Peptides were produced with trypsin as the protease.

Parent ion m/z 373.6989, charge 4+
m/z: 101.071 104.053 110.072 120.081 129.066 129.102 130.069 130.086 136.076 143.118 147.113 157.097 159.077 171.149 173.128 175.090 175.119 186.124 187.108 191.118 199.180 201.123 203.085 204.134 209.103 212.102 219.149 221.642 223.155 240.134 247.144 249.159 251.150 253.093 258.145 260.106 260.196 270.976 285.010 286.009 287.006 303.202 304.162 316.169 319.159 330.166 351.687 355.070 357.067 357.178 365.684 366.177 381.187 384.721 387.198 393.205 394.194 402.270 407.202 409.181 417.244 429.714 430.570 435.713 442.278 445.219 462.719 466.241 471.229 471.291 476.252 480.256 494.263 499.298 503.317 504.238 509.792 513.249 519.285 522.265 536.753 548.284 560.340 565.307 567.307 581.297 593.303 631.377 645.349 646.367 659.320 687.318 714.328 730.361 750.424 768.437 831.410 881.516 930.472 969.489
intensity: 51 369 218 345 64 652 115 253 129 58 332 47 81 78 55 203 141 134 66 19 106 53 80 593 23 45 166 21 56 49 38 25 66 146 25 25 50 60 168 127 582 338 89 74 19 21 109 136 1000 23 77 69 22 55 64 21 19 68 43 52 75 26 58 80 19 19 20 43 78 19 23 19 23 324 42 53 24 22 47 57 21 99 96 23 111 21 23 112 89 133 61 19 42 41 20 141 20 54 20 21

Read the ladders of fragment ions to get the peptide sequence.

In neutral form, the 4+ precursor at m/z 373.6989 has a mass of 1490.766 Da.

Take water plus a proton (19.018) as the start and read the y series from the C-terminus:
y1 147.113: +128.095 = K
y2 204.134: +57.021 = G
y3 303.202: +99.068 = V
y4 402.270: +99.068 = V
y5 503.317: +101.047 = T
y6 560.340: +57.023 = G
y7 631.377: +71.037 = A
y8 768.437: +137.060 = H
y9 881.516: +113.079 = L/I
Last y ion to whole peptide (MH+): 610.26 = a gap, not read here

Starting from a proton (1.007), the b series reads from the N-terminus:
b2 203.085: +202.078 = a gap consistent with A + M, or D + S, or T + T
b3 260.106: +57.021 = G

Given the precursor mass, the b ion at 260.106 and the y ion at 881.516 break bonds that are 351.16 apart: a gap, not read here

Together the steps give <gap 202.078>G<gap 351.16>LHAGTVVGK, with each open stretch written as its mass. L = Leu or Ile.

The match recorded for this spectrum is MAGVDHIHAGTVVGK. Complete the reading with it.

MA accounts for the 202.078 gap (calc. 202.078).
VDH accounts for the 351.16 gap (calc. 351.154).
The peptide's calculated mass is 1490.766 Da.

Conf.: secure, 99%
Ions assigned: [(147.113, "y1"), (204.134, "y2"), (303.202, "y3"), (402.270, "y4"), (503.317, "y5"), (560.340, "y6"), (631.377, "y7"), (768.437, "y8"), (384.721, "y8++"), (881.516, "y9"), (509.792, "y10++"), (567.307, "y11++"), (645.349, "y13++"), (430.570, "y13+++"), (203.085, "b2"), (260.106, "b3"), (129.102, "y1-H2O"), (130.086, "y1-NH3"), (186.124, "y2-H2O"), (187.108, "y2-NH3"), (750.424, "y8-H2O"), (536.753, "b11-H2O++"), (175.090, "a2"), (240.134, "internal GTV-H2O"), (258.145, "internal GTV"), (366.177, "internal DHI"), (409.181, "internal GVDH"), (104.053, "imm M"), (110.072, "imm H")]